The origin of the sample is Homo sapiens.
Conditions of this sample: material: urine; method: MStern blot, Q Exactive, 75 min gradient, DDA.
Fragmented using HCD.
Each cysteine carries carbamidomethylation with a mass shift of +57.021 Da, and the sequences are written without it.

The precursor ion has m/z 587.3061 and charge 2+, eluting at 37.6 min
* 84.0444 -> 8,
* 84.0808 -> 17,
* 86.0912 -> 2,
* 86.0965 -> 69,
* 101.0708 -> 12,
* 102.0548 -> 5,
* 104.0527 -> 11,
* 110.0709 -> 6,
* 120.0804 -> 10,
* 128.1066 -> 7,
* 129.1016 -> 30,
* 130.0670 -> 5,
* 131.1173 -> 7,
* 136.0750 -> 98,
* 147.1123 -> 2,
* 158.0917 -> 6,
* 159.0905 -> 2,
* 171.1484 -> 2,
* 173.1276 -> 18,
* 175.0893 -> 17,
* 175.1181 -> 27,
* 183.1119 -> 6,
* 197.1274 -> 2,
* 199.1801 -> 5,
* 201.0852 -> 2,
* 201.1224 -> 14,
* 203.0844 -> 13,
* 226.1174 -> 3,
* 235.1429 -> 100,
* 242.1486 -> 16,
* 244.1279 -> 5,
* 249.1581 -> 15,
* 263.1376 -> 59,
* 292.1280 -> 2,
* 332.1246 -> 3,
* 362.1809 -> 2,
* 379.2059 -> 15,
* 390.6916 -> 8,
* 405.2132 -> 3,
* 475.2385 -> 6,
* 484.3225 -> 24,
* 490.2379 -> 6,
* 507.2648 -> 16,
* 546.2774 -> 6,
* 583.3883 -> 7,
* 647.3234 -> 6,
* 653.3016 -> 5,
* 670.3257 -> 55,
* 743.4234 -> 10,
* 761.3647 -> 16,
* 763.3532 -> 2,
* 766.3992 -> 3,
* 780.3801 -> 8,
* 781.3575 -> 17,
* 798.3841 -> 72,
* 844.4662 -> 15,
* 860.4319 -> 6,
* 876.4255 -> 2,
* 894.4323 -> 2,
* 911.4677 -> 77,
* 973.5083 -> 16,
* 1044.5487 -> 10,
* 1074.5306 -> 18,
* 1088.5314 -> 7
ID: VYIQYQGFR
Confidence: near certain
Other contenders: none
Error: -0.2 ppm; Explained intensity: 66%; Bonds covered: 7 of 8; From protein: Guanylate cyclase activator 2B (GUCA2B, Q16661); Neutral mass: 1172.598 Da
Annotation: 175.1181 -> y1; 379.2059 -> y3; 507.2648 -> y4; 670.3257 -> y5; 798.3841 -> y6; 911.4677 -> y7; 1074.5306 -> y8; 263.1376 -> b2; 158.0917 -> y1-NH3; 362.1809 -> y3-NH3; 490.2379 -> y4-NH3; 653.3016 -> y5-NH3; 781.3575 -> y6-NH3; 235.1429 -> a2; 242.1486 -> int IQ; 292.1280 -> int QY; 405.2132 -> int YIQ; 84.0444 -> imm. Q-NH3; 86.0965 -> imm. L/I; 101.0708 -> imm. Q; 120.0804 -> imm. F; 136.0750 -> imm. Y